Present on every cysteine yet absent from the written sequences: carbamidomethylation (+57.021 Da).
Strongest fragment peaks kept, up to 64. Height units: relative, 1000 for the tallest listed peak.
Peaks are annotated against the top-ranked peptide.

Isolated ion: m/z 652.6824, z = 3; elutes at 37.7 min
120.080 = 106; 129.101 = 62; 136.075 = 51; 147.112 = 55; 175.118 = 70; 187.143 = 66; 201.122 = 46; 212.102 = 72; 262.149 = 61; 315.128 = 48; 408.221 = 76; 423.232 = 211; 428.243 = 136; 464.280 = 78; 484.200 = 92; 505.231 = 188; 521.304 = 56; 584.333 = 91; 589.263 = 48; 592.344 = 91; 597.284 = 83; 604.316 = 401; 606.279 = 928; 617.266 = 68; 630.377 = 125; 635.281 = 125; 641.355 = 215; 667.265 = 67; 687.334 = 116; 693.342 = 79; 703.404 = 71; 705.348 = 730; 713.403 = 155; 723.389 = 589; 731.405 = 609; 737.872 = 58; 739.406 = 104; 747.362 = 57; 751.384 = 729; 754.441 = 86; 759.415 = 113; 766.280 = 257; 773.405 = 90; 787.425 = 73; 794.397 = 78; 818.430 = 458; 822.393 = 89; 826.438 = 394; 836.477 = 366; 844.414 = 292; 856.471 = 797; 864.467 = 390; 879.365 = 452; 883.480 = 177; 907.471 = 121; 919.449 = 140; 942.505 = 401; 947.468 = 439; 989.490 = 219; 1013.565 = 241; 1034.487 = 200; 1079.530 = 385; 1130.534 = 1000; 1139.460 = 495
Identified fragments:
y8	856.47
b6	731.41
y12-H2O 2+	604.32
b8	942.51
y6	630.38
y7	759.42
Imm-F	120.08
b5	584.33
a6	703.40
y3 2+	187.14
y1-H2O	129.10
y1	147.11
Best candidate: KLQDVFPNASPEAADLLK [fairly high, 90%]
PTMs: none
Elemental formula: C88H142N22O28
Calculated monoisotopic mass: 1955.0364 Da
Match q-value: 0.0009
Protein match: Mitogen-activated protein kinase (PPAR00522_LOCUS16724, A0A7S0VD35)
Protein positions: 265-282

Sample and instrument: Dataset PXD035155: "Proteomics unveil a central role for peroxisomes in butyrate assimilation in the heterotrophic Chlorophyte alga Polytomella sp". Organism(s): Polytomella sp. SAG 198.80. Experimental condition: strain: SAG 198.80; material: cells; medium: HAP medium with acetate (1 gC/L); time: exponential growth phase. enzyme=trypsin. Data acquired on Q Exactive HF.